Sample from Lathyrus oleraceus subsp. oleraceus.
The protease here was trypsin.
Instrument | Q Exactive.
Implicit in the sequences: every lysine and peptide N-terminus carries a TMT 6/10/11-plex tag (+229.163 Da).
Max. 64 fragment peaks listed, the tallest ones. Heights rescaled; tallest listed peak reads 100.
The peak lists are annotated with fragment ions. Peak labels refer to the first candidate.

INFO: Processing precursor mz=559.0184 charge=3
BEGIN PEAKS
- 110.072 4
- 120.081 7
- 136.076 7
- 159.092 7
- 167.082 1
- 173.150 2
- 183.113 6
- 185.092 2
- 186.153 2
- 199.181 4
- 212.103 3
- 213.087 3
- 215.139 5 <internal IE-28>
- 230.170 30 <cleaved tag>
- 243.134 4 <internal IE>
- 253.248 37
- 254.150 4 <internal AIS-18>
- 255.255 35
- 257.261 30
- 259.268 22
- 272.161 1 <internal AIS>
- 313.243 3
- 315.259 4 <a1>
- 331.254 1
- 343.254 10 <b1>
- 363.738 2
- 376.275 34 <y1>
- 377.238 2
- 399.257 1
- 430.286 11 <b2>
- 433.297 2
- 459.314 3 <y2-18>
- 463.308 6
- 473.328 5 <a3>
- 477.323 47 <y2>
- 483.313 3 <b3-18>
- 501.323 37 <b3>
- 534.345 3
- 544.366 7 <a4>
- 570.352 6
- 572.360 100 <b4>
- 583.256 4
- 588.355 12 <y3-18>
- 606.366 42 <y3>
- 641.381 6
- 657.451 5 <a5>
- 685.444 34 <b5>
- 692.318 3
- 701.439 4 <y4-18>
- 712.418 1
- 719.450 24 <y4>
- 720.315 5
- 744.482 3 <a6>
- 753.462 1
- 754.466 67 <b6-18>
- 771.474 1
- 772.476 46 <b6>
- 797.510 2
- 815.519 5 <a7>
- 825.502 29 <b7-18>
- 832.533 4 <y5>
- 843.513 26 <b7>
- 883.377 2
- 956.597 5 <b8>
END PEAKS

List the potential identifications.
1. LSAAISAIIETK 99%

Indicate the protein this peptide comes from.
Phenylpyruvate tautomerase (KIW84_076784, A0A9D5A2T7, Pisum sativum), residues 95 to 106.

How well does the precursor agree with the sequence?
m/z (calc) = 559.0184; error = 0.0 ppm.

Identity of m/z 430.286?
m/z 430.286 is labelled b2, which refers to the first 2 residues (LS), charge 1+.